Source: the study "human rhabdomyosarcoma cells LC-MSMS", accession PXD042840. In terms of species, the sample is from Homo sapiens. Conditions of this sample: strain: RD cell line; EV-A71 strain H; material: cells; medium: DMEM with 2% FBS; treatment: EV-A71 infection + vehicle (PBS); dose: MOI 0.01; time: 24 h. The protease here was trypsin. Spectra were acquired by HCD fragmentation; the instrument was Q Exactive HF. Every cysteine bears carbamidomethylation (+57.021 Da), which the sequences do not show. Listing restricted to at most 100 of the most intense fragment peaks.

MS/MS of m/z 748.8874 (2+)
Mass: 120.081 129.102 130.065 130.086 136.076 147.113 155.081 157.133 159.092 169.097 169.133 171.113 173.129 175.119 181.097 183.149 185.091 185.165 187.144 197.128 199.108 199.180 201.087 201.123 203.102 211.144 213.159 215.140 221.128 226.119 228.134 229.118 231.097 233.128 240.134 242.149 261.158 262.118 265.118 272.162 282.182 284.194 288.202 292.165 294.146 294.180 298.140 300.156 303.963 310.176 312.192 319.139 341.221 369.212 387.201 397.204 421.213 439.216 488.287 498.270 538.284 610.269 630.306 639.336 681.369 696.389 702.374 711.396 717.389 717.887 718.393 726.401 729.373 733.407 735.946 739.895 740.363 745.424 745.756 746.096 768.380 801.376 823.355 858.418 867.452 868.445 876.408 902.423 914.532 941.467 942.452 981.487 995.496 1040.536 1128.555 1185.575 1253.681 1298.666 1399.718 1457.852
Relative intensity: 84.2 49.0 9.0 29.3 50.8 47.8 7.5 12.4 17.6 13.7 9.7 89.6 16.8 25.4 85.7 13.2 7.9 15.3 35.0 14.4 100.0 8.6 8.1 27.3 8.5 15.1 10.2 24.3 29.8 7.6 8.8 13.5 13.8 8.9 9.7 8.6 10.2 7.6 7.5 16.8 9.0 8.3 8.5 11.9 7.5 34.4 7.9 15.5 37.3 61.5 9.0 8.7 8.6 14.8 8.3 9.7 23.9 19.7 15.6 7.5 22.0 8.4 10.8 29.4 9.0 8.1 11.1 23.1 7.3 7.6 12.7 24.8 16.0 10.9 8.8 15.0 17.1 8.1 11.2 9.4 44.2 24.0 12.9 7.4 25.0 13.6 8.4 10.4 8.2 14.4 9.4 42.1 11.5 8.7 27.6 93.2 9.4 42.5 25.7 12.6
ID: PTIGFNVETVEYK, firm
PTMs: none
Cleavages seen: 12 of 12
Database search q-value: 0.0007
Precursor neutral mass: 1495.760 Da
Termini: one end was not made by the enzyme
Order not shown by the fragments: none
Explained peaks:
mz,ion
120.081,immonium F
129.102,y1-H2O
130.086,y1-NH3
136.076,immonium Y
147.113,y1
171.113,a2
173.129,int(TV-CO)
181.097,b2-H2O
187.144,int(TI-CO)
197.128,int(TI-H2O)
199.108,b2
201.123,int(TV)
203.102,int(ET-CO)
215.140,int(TI)
229.118,int(VE)
231.097,int(ET)
262.118,int(FN)
272.162,int(TIG)
284.194,a3
292.165,y2-H2O
294.180,b3-H2O
310.176,y2
312.192,b3
319.139,int(GFN)
341.221,a4
369.212,b4
421.213,y3-H2O
439.216,y3
498.270,b5-H2O
538.284,y4
639.336,y5
740.363,parent-NH3 2+
768.380,y6
867.452,y7
941.467,b9-H2O
942.452,b9-NH3
981.487,y8
1040.536,b10-H2O
1128.555,y9
1185.575,y10
1298.666,y11
1399.718,y12